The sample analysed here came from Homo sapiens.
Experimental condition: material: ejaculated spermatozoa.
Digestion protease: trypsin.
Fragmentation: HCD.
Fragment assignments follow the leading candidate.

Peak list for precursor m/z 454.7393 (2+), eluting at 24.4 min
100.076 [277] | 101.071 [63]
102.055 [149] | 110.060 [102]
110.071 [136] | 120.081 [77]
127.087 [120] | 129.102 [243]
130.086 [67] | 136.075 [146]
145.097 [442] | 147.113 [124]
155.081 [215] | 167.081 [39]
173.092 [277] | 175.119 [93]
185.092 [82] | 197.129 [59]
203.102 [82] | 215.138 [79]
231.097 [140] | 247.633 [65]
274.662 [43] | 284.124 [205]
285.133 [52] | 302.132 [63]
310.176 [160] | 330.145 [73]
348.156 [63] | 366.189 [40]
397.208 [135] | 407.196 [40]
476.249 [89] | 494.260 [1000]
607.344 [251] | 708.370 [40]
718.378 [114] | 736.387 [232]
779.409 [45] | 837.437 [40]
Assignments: [(129.102, "y1-H2O"), (130.086, "y1-NH3"), (136.075, "immonium Y"), (145.097, "a2"), (147.113, "y1"), (155.081, "b2-H2O"), (167.081, "PS-H2O internal"), (173.092, "b2"), (185.092, "PS internal"), (203.102, "TQ(deam)-CO internal"), (231.097, "TQ(deam) internal"), (247.633, "y4++"), (284.124, "b3-H2O"), (302.132, "b3"), (310.176, "y2"), (330.145, "PSY-H2O internal"), (348.156, "PSY internal"), (397.208, "y3"), (476.249, "y4-H2O"), (494.260, "y4"), (607.344, "y5"), (718.378, "y6-H2O"), (736.387, "y6"), (837.437, "y7")]
Top candidate: ATQ(deam)IPSYK
Probability correct: 0.99
PTMs: deamidation on Q3 | Calculated monoisotopic mass: 907.4651 Da | Precursor error: -1.2 ppm | Bond coverage: 7 of 7 | Organism: Homo sapiens